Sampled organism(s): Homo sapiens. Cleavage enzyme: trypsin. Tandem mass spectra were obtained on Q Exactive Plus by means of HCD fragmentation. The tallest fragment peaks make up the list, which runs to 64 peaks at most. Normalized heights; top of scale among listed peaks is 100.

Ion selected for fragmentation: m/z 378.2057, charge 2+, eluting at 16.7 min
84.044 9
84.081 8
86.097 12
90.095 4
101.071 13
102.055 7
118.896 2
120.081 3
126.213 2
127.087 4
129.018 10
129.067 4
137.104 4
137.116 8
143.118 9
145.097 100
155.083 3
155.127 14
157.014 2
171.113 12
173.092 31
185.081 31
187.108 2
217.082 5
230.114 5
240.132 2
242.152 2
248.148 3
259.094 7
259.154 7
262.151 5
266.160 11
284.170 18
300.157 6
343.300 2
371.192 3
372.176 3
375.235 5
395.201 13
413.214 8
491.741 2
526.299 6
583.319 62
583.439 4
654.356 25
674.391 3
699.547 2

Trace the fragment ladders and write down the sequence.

The 2+ precursor at m/z 378.2057 corresponds to a neutral mass of 754.397 Da.

Stepping through the y ions from the C-terminus, beginning from water plus a proton (19.018):
y1 155.127: +136.109 = K(+8.01)
y2 284.170: +129.043 = E
y3 413.214: +129.044 = E
y4 526.299: +113.085 = L/I
y5 583.319: +57.020 = G
y6 654.356: +71.037 = A
The gap from the last y ion to the whole peptide (MH+) is 101.05, which corresponds to T

Take a proton (1.007) as the start and read the b series from the N-terminus:
b2 173.092: +172.085 = a gap, perhaps A + T
b3 230.114: +57.022 = G

Matched peptide: TAGLEEK(+8.01). Calculated mass: 754.395 Da. Caveat: nothing in these steps tells L from I.

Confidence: 99%
Interpreted peaks: {"imm. E-H2O": 84.04, "imm. L/I": 86.10, "internal AG-CO": 101.07, "imm. E": 102.06, "internal AG": 129.07, "y_1-H2O": 137.12, "internal GL-CO": 143.12, "a_2": 145.10, "b_2-H2O": 155.08, "y_1": 155.13, "internal GL": 171.11, "b_2": 173.09, "b_3": 230.11, "internal AGL": 242.15, "internal EE": 259.09, "y_2-H2O": 266.16, "y_2": 284.17, "internal GLE": 300.16, "internal AGLE": 371.19, "internal LEE": 372.18, "y_3-H2O": 395.20, "y_3": 413.21, "y_4": 526.30, "y_5": 583.32, "y_6": 654.36}